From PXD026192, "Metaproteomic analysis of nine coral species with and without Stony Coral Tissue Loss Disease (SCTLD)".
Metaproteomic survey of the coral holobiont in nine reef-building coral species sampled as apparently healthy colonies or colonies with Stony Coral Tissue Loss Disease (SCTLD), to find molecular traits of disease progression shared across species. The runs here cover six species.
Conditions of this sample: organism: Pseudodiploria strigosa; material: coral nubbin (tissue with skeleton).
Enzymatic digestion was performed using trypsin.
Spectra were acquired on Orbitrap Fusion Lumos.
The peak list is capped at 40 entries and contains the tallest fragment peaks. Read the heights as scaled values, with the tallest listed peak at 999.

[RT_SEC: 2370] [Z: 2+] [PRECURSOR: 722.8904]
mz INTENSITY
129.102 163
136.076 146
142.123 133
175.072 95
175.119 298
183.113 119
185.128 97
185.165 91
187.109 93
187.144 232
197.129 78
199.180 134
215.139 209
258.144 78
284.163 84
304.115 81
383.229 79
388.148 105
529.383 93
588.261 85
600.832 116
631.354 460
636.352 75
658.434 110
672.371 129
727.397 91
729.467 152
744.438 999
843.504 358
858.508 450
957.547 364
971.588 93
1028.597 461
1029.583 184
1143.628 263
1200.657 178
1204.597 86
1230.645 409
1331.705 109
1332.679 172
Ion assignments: 175.119 = y1 | 631.354 = y5 | 744.438 = y6 | 843.504 = y7 | 957.547 = y8 | 1028.597 = y9 | 1230.645 = y11 | 1331.705 = y12 | 215.139 = b2 | 197.129 = b2-H2O | 284.163 = b3-H2O | 187.144 = a2 | 304.115 = int TSD | 388.148 = int SDAN
Leading candidate: ITSDANVLTNQLR (secure, 99%)
Molecular formula: C60H105N19O22 | Mass error: -1.3 ppm | Intensity explained: 55% | Bond coverage: 8 of 12 | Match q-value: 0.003 | Peptide ends: one end was not made by the enzyme